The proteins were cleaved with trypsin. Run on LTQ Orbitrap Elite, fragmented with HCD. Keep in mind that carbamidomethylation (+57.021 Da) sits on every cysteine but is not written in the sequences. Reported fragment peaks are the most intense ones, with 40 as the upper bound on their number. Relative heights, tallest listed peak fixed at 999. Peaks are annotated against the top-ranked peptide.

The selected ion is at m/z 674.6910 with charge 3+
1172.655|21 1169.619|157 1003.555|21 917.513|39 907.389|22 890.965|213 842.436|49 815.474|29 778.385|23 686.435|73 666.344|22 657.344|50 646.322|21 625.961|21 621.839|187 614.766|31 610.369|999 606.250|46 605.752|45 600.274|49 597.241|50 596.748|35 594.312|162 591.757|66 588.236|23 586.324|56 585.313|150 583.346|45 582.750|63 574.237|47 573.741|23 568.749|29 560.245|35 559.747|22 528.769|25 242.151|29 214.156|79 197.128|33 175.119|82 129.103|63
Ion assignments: 175.119 [y1 +R]; 686.435 [y7]; 815.474 [y8 +E]; 1003.555 [y10 +ST]; 586.324 [y12++ +PA]; 842.436 [y17++]; 890.965 [y18++ +P]; 594.312 [y18+++]; 242.151 [b2 +QL]; 214.156 [a2]
Possible sequences:
1. QLPPADQTPASTEGGGVLKR 0.90
Mods: none | Formula: C86H144N26O30 | Theoretical neutral mass: 2021.0542 Da | Share of listed intensity explained: 25% | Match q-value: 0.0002 | Observed mass: 2021.051 Da